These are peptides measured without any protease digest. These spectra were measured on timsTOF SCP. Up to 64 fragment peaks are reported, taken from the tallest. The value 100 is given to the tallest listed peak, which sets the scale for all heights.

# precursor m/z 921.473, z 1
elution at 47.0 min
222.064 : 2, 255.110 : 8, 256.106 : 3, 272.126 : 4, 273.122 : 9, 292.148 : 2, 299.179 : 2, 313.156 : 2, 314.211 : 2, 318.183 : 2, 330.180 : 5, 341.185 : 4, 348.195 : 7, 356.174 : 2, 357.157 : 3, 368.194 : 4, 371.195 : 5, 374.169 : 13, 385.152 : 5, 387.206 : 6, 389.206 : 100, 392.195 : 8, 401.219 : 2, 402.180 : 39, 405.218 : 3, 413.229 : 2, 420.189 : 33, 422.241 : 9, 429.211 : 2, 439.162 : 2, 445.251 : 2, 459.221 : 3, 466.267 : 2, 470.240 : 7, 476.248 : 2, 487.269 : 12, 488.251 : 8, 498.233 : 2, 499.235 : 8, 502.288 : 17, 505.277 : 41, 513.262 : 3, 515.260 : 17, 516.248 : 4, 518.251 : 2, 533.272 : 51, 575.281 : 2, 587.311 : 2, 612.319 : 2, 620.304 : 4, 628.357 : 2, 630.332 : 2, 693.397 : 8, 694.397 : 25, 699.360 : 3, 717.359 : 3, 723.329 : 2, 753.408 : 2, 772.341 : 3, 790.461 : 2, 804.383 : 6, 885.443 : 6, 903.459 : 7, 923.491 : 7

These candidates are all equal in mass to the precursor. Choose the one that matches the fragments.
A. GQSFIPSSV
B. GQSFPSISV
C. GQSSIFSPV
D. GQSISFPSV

(A)
The b and y ions that match come to 9 for A, 5 for B, 3 for C and 4 for D.

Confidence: probable
What each peak is:
PSS internal	272.126
b3+	273.122
y3+	292.148
SFI-H2O internal	330.180
SFI internal	348.195
y4-H2O+	371.195
y4+	389.206
a4+	392.195
b4-H2O+	402.180
b4+	420.189
SFIP internal	445.251
QSFI internal	476.248
y5+	502.288
a5+	505.277
b5-H2O+	515.260
b5-NH3+	516.248
b5+	533.272
b6-H2O+	612.319
b6+	630.332
b7-H2O+	699.360
b7+	717.359
b8+	804.383
parent-H2O+	903.459